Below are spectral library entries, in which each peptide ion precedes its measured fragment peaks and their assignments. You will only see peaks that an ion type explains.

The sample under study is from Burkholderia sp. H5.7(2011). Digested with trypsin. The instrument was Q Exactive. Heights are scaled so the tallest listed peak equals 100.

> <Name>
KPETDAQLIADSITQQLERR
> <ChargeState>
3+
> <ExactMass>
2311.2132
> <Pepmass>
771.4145
166.114, 11 = y2^2+
175.119, 29 = y1
209.130, 14 = b2-NH3
226.155, 32 = b2
331.221, 17 = y2
337.186, 19 = b3-H2O
355.198, 9 = b3
443.177, 11 = int(PETD)
456.247, 4 = b4
565.819, 44 = y9^2+
566.321, 55 = y9^2+ isotope
571.274, 11 = b5
658.850, 4 = y11^2+
765.746, 44 = prec-NH3^3+
766.076, 100 = prec-NH3^3+ isotope
871.488, 24 = y15^2+
883.450, 5 = b8
913.486, 12 = y7-NH3
914.491, 12 = y7-NH3 isotope
928.993, 12 = y16^2+
979.526, 19 = y17^2+
1044.040, 5 = y18^2+
1084.069, 9 = y19-NH3^2+
1130.635, 8 = y9
1228.622, 4 = y10-NH3
1299.655, 9 = y11-NH3
Estimated confidence: very high, 99%

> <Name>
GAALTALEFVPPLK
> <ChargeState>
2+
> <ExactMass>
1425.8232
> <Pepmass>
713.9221
101.072, 4 = a2
120.081, 5 = immonium F
129.066, 8 = b2
129.103, 5 = y1-H2O
130.086, 2 = y1-NH3
147.113, 5 = y1
157.133, 4 = int(AL-CO)
185.129, 4 = int(AL)
197.129, 3 = int(VP)
200.103, 27 = b3
211.144, 2 = int(PL)
215.140, 3 = int(LT)
268.166, 6 = int(ALT-H2O)
285.192, 6 = a4
286.177, 3 = int(ALT)
308.198, 4 = int(PPL)
313.189, 4 = b4
357.252, 8 = y3
396.224, 3 = b5-H2O
414.237, 4 = b5
436.291, 5 = y4-H2O
454.303, 100 = y4
467.264, 6 = b6-H2O
485.272, 3 = b6
553.373, 5 = y5
700.446, 5 = y6
829.483, 10 = y7
942.569, 10 = y8
1013.603, 8 = y9
1114.655, 12 = y10
Estimated confidence: very high, 99%

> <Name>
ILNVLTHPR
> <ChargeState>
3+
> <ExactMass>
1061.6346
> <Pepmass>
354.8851
86.097, 100 = immonium L/I
87.056, 1 = immonium N
110.071, 5 = immonium H
175.119, 4 = y1
185.165, 1 = int(VL-CO)
186.123, 22 = int(NV-CO)
199.180, 14 = a2
200.139, 1 = int(LN-CO)
205.118, 1 = y3^2+
213.161, 1 = int(VL)
214.117, 6 = int(NV)
227.174, 3 = b2
228.133, 15 = int(LN)
255.144, 3 = y2-NH3
255.642, 1 = y4^2+
272.171, 9 = y2
312.184, 1 = y5^2+
327.202, 5 = int(LNV)
361.718, 3 = y6^2+
392.204, 1 = y3-NH3
409.230, 7 = y3
410.228, 3 = y7-NH3^2+
418.738, 1 = y7^2+
510.277, 24 = y4
605.346, 1 = y5-H2O
623.360, 29 = y5
722.431, 8 = y6
836.467, 2 = y7
Estimated confidence: very high, 99%

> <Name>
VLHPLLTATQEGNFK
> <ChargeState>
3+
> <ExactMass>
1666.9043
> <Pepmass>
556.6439
120.081, 30 = immonium F
129.103, 45 = y1-H2O
130.086, 15 = y1-NH3
145.097, 16 = int(TA-CO)
147.113, 27 = y1
155.081, 9 = int(TA-H2O)
173.093, 14 = int(TA)
183.150, 29 = int(PL-CO)
185.165, 24 = a2
211.144, 36 = int(PL)
212.105, 9 = int(TQ-H2O)
213.161, 10 = b2
230.114, 18 = int(TQ)
235.120, 17 = int(HP)
251.150, 11 = int(LH)
283.104, 11 = int(EGN-H2O)
294.182, 31 = y2
301.115, 10 = int(EGN)
324.229, 14 = int(PLL)
332.210, 11 = b3-H2O
350.219, 100 = b3
352.672, 9 = y6-H2O^2+
465.245, 53 = y4
560.358, 26 = b5
576.279, 14 = y5-H2O
594.289, 61 = y5
673.443, 25 = b6
704.332, 10 = y6-H2O
705.326, 41 = y6-NH3
722.351, 20 = y6
756.482, 21 = b7-H2O
774.490, 10 = b7
823.398, 20 = y7
827.506, 8 = b8-H2O
894.429, 8 = y8
Estimated confidence: very high, 99%